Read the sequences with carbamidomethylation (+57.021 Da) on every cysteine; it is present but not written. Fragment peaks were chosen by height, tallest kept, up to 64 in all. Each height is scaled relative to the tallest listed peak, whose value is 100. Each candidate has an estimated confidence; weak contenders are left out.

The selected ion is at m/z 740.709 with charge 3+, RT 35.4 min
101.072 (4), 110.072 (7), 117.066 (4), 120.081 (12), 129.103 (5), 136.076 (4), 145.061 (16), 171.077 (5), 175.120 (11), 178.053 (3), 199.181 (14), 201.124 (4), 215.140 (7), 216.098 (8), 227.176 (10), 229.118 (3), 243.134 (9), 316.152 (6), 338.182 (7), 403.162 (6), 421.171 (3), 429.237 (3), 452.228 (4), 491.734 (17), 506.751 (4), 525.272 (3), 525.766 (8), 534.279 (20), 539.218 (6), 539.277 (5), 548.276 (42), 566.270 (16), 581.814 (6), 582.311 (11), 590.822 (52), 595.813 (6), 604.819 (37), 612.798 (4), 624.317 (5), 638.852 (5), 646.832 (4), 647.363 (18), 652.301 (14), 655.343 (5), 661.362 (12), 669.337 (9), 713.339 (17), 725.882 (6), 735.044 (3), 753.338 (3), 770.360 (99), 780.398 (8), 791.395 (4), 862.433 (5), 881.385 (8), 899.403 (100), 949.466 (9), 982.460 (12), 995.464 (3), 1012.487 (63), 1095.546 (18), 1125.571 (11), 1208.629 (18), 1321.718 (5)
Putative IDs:
#1 SGAGEHLKSDLLLEGFNNYR | 99%
Mods: none; Formula: C97H150N28O32; Explained intensity: 77%; Backbone bonds with an ion: 15 of 19; Organism: Homo sapiens; Precursor neutral mass: 2219.105 Da
Fragment assignments:
101.072 4 ?
110.072 7 Imm-H
117.066 4 a2
120.081 12 Imm-F
129.103 5 ?
136.076 4 Imm-Y
145.061 16 b2
171.077 5 ?
175.120 11 y1
178.053 3 ?
199.181 14 internal LL-28
201.124 4 internal DL-28
215.140 7 internal LE-28
216.098 8 b3
227.176 10 internal LL
229.118 3 internal DL
243.134 9 internal LE
316.152 6 internal SDL
338.182 7 y2
403.162 6 ?
421.171 3 ?
429.237 3 internal SDLL
452.228 4 y3
491.734 17 b10^2+
506.751 4 y8^2+
525.272 3 ?
525.766 8 ?
534.279 20 ?
539.218 6 b6
539.277 5 b11-18^2+
548.276 42 b11^2+
566.270 16 y4
581.814 6 ?
582.311 11 ?
590.822 52 ?
595.813 6 b12-18^2+
604.819 37 b12^2+
612.798 4 ?
624.317 5 ?
638.852 5 ?
646.832 4 ?
647.363 18 ?
652.301 14 b7
655.343 5 ?
661.362 12 b13^2+
669.337 9 ?
713.339 17 y5
725.882 6 b14^2+
735.044 3 ?
753.338 3 y6-17
770.360 99 y6
780.398 8 b8
791.395 4 ?
862.433 5 ?
881.385 8 y7-18
899.403 100 y7
949.466 9 ?
982.460 12 b10
995.464 3 y8-17
1012.487 63 y8
1095.546 18 b11
1125.571 11 y9
1208.629 18 b12
1321.718 5 b13

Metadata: Sample: Homo sapiens. The sample: strain: HUVEC; material: endothelial cell lysate immunoprecipitate; treatment: VEGF; time: 60 min; method: nanoLC-MS/MS Q Exactive, label-free DDA. The data were collected using HCD fragmentation.